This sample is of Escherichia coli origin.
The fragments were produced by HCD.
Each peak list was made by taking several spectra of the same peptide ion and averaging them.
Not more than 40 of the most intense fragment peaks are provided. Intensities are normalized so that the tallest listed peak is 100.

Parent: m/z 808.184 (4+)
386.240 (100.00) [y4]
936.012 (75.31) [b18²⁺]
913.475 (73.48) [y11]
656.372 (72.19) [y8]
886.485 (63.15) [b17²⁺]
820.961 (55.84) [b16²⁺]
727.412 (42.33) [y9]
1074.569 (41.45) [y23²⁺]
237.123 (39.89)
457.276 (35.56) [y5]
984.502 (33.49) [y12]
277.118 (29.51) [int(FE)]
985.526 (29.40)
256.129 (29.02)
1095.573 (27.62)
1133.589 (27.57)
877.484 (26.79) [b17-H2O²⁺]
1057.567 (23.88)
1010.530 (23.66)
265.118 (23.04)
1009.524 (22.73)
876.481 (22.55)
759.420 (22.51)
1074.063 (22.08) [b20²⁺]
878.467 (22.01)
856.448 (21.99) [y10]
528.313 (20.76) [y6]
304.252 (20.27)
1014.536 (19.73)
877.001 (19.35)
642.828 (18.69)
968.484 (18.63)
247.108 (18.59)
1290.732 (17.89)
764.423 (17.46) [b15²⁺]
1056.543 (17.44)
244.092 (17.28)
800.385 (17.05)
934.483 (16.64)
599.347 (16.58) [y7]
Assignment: EIKVNVGDKVSTGSLIMVFEVAGEAGAAAPAAK 99%
Mods: none | Calculated monoisotopic mass: 3228.7064 Da | Intensity explained: 59% | Bonds covered: 15 of 32 | Source protein: Dihydrolipoyllysine-residue acetyltransferase component of pyruvate dehydrogenase complex (aceF, P06959) | Protein positions: 159-191 | Order taken from the database: E1-V10, S11-L15, F19-E20, P30-K33